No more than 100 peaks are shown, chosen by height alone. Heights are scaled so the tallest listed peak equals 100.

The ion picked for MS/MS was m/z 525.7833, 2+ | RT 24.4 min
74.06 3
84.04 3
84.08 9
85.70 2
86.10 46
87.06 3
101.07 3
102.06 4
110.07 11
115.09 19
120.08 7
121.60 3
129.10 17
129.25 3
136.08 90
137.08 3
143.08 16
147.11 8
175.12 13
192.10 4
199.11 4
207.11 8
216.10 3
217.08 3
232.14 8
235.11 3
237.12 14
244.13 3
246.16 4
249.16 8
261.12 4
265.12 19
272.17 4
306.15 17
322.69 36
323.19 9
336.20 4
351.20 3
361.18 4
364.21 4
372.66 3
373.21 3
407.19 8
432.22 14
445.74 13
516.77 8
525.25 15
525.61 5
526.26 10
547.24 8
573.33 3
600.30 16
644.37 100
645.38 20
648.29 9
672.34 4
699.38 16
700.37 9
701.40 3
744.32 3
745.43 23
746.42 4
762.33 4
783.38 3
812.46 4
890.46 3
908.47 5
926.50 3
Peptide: AAYTPTTVRA [good, 85%]; something else [speculative, 15%]
Formula: C46H75N13O15; Calculated monoisotopic mass: 1049.5506 Da; Precursor mass error: +1.4 ppm; Intensity explained: 56%; Cleavages seen: 4 of 9; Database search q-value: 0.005; Taxon: Frankia alni; Observed mass: 1049.552 Da; Order not shown by the fragments: P5-V8, R9-A10
Assigned peaks: 246.16 y2, 644.37 y6, 322.69 y6++, 745.43 y7, 373.21 y7++, 908.47 y8, 143.08 b2, 306.15 b3, 407.19 b4, 364.21 y7-H2O++, 890.46 y8-H2O, 445.74 y8-H2O++, 115.09 a2, 516.77 p-H2O++, 199.11 int. TP, 207.11 int. AY-CO, 235.11 int. AY, 237.12 int. YT-CO, 265.12 int. YT, 74.06 immonium T, 136.08 immonium Y, 137.08 immonium Y 13C, 323.19 y6++ 13C, 746.42 y7 13C
Likely co-fragmented peptide: GGTRVEVLNTDAEGR (3+, m/z 525.27): 175.12 y1, 216.10 b3, 232.14 y2, 361.18 y3, 432.22 y4, 547.24 y5, 648.29 y6, 699.38 b7, 762.33 y7, 812.46 b8, 926.50 b9

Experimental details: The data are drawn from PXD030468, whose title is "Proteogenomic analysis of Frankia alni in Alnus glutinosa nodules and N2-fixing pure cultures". Organism(s): Frankia alni. Proteogenomic comparison of the nitrogen-fixing actinobacterium Frankia alni in symbiosis (Alnus glutinosa root nodules, 21 days after inoculation) with nitrogen-replete pure cultures grown on propionate and ammonium. Proteins were quantified by spectral counting to find those more or less abundant in nodules. Sample details: strain: ACN14a. Proteins were cut into peptides with trypsin. Run on Q Exactive HF.